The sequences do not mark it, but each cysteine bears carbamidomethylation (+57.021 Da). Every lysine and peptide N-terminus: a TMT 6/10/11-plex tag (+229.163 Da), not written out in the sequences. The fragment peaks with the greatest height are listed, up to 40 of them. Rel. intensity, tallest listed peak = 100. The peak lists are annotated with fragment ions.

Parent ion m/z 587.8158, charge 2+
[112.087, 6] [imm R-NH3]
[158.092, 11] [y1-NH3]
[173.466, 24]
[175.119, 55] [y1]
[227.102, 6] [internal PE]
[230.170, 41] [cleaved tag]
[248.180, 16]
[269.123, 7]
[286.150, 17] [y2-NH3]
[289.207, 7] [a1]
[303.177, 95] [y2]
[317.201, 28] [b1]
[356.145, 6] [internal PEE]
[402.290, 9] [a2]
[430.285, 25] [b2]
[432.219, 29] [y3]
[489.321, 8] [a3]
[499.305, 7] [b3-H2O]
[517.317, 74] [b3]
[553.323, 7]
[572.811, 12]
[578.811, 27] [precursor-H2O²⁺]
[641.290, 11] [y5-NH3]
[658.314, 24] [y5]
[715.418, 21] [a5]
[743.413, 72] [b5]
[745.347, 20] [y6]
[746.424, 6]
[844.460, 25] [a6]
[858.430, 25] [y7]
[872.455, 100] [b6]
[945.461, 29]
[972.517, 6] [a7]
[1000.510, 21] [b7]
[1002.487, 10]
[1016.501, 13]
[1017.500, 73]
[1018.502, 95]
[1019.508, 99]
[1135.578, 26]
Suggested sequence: SLSPEEQR [confident, 99%]
PTMs: only the fixed ones | Chemical formula: C46[13C]4H84N13[15N]O18 | Monoisotopic mass: 1173.6193 Da | Precursor mass error: -1.9 ppm | Explained intensity: 65% | Backbone bonds with an ion: 6 of 7 | Source protein: mRNA stability protein (CTHT_0046210, G0S9K5) | Order not fixed by the main ion series: P4-E5

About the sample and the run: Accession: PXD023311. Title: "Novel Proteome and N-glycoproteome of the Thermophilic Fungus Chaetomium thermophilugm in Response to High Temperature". Derived from Thermochaetoides thermophila. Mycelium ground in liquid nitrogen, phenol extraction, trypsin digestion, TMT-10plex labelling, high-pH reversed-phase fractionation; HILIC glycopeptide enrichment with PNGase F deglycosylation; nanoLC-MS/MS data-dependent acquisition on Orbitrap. Sample details: strain: CGMCC 3.17990; material: mycelium; medium: CCM medium; time: 3 days growth; temperature: 30, 50 and 55 °C mixed in one TMT set; fraction: 3. Peptides were generated by digestion with trypsin. Instrument and fragmentation method: Q Exactive Plus, HCD.